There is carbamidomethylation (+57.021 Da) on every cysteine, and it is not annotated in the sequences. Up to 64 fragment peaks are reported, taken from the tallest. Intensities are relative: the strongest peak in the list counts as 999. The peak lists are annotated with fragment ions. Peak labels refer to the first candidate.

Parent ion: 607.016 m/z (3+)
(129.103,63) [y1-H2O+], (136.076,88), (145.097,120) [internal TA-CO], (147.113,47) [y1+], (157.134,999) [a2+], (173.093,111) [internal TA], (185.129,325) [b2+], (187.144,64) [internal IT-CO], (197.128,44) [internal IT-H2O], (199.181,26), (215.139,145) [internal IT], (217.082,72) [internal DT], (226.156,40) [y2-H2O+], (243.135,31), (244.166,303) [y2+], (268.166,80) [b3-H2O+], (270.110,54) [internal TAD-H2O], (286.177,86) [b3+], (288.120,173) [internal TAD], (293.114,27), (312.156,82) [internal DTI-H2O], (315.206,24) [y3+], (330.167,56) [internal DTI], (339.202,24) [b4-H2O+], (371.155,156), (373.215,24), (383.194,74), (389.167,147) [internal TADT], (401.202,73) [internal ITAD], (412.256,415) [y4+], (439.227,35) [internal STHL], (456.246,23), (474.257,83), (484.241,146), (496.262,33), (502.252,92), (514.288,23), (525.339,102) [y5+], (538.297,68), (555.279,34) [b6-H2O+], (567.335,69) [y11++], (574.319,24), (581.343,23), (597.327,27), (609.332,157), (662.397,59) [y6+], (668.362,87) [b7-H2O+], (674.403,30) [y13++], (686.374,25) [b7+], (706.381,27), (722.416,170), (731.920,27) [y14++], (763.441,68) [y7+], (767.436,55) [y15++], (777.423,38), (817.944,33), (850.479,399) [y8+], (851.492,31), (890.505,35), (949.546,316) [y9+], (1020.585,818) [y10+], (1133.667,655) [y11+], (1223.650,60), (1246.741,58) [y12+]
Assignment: AITADTIIAVSTHLPAPK (prob. 99%)
Modifications: none; Intensity explained: 81%; Cleavages seen: 16 of 17; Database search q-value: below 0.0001; Protein match: Galactokinase (SMACR_03772, A0A8S8ZGU7); Residues: 70-87; Taxon: Sordaria macrospora; Neutral mass: 1818.026 Da; Residues the ladder does not order: A1-I2

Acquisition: The sample was prepared from Sordaria macrospora. Conditions of this sample: strain: R19027 (wild type); genotype: wild type; genome: PRJNA391581; material: mycelium; time: 7 days; medium: BMM liquid medium; method: trypsin digestion, pH 8. Enzyme used for proteolysis: trypsin.